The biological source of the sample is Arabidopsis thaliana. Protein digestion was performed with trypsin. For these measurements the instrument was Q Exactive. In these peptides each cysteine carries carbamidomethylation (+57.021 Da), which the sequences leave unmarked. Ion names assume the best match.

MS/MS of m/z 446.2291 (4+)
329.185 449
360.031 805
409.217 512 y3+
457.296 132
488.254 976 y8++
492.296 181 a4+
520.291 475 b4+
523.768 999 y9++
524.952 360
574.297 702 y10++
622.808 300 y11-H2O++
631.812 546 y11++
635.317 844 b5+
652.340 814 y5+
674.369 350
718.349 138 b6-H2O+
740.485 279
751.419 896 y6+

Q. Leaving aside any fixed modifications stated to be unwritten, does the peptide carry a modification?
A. Negative.

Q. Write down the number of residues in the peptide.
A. 15 residues in total.

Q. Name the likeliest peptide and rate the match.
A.
#1 SRIYDTASHVKDYAR 99%

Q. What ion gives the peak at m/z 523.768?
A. You are looking at y9++ at m/z 523.768, which corresponds to the last 9 residues (ASHVKDYAR), charge 2+.

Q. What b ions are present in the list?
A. b4 and b5.